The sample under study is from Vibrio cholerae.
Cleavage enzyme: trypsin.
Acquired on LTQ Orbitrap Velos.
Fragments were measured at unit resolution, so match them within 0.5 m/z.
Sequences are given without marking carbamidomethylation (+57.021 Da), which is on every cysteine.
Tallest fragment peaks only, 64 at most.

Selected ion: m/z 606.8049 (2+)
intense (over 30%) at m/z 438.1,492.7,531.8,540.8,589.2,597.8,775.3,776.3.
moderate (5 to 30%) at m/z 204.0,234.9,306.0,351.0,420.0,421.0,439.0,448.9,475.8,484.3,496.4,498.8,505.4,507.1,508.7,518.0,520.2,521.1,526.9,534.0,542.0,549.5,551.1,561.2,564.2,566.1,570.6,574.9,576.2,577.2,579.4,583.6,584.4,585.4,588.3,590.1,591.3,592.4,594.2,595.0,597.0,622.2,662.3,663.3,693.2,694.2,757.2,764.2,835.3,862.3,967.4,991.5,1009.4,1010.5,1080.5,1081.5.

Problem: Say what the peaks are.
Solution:
y2+ 204.0
y3+ 351.0
y4-H2O+ 420.0
y4-NH3+ 421.0
y4+ 438.1
y4+ isotope 439.0
b10++ 505.4
b5+ 520.2
b5+ isotope 521.1
b11++ 540.8
y5+ 551.1
b6+ 591.3
b6+ isotope 592.4
precursor-H2O++ 597.8
y6+ 622.2
b7+ 662.3
b7+ isotope 663.3
y7+ 693.2
y7+ isotope 694.2
b8-H2O+ 757.2
b8+ 775.3
b8+ isotope 776.3
b9+ 862.3
b10-H2O+ 991.5
b10+ 1009.4
b10+ isotope 1010.5
b11+ 1080.5
b11+ isotope 1081.5

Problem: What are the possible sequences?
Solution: TPHAIAAISM[Oxidation]AN, 99%

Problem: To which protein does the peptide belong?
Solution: Cholera enterotoxin subunit B (ctxB, P01556), residues 113 to 124.

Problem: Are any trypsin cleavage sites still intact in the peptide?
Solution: Missed sites: 0.

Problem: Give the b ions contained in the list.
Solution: b5, b6, b7, b8, b9, b10 and b11.